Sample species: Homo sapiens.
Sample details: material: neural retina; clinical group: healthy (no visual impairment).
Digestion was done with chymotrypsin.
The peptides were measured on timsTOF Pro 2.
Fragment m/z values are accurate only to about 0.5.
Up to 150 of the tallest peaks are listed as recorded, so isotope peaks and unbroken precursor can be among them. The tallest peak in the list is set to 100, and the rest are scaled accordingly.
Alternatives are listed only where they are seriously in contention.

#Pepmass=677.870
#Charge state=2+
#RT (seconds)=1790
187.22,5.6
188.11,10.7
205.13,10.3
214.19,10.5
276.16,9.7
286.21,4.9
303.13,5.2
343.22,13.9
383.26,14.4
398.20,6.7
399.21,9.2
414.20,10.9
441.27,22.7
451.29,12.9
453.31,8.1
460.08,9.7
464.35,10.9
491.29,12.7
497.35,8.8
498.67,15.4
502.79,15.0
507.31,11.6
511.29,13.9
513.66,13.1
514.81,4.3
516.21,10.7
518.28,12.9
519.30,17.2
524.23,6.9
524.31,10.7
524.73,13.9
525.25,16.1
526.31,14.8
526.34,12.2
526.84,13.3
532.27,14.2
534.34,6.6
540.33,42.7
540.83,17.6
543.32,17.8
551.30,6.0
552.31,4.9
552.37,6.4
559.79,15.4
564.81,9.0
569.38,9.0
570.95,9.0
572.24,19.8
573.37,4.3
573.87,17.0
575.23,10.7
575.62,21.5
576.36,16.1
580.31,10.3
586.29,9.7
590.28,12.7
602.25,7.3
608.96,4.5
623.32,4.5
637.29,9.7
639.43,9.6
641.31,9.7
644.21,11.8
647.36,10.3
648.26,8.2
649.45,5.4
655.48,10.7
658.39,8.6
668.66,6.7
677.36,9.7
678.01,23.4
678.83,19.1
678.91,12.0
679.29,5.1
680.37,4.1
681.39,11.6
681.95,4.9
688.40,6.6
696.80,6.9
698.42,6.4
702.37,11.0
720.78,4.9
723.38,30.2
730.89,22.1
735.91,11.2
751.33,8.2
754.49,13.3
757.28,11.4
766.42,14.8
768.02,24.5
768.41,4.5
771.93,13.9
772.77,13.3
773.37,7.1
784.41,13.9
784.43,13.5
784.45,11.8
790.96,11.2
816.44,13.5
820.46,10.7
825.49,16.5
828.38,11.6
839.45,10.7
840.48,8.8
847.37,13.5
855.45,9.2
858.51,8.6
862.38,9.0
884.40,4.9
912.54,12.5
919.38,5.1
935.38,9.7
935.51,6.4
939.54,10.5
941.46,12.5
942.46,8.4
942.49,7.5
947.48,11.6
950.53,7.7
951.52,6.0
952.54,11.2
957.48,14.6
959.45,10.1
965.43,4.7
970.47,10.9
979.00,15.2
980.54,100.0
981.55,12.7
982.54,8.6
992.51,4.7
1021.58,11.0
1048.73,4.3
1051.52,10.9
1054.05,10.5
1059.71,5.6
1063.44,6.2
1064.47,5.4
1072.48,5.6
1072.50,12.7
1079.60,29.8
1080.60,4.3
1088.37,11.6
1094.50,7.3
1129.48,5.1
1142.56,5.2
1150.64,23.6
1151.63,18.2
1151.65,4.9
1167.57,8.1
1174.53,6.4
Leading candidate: KALSPAESPVVAW
Est. probability: 99%
Modified residues: none; Theoretical neutral mass: 1353.7293 Da; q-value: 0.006; Residues whose order the peaks leave open: K1-P5, A6-E7, P9-V10
Ion assignments:
m/z 205.13: y1+
m/z 276.16: y2+
m/z 383.26: b4-NH3+
m/z 497.35: b5+
m/z 540.33: b11++
m/z 551.30: b6-NH3+
m/z 658.39: y6+
m/z 766.42: b8-H2O+
m/z 784.41: b8+
m/z 858.51: y8+
m/z 980.54: b10+
m/z 981.55: b10+ isotope
m/z 1079.60: b11+
m/z 1080.60: b11+ isotope
m/z 1150.64: b12+
m/z 1151.63: b12+ isotope